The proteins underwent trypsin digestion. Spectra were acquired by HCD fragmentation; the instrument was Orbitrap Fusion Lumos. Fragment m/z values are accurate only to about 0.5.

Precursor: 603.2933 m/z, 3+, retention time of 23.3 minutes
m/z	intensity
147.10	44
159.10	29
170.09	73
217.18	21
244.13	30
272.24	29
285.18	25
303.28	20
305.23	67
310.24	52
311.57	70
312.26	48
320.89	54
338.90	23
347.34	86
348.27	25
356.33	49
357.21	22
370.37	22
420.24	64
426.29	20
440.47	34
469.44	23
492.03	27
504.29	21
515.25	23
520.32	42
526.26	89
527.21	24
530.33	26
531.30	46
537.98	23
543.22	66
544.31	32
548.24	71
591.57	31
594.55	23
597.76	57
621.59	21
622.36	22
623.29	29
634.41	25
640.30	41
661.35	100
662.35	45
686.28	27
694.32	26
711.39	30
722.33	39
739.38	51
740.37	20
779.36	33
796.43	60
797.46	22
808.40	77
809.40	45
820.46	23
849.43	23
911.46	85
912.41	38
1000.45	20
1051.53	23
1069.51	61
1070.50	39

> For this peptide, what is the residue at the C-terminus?
Lysine, K.

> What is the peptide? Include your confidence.
QEREPVGTCFLQDGTK (99%)

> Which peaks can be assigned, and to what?
661.35 y6
526.26 b4-NH3 or y10-H2O++
911.46 y8
808.40 y7
548.24 y5
305.23 y3
543.22 b4
420.24 y4
1069.51 y10
796.43 b7
320.89 b5++
739.38 b6
662.35 y6 isotope
809.40 y7 isotope
147.10 y1
640.30 b5
1070.50 y10 isotope
912.41 y8 isotope
544.31 b4 isotope
711.39 a6
272.24 b4++
623.29 b5-NH3
530.33 y5-H2O
515.25 a4
1051.53 y10-H2O
797.46 b7 isotope
370.37 b6++
1000.45 b9
740.37 b6 isotope

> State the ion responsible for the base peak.
That's y6 at m/z 661.35, in other words the last 6 residues (LQDGTK), charge 1+.

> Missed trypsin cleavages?
The count is 1, after R3.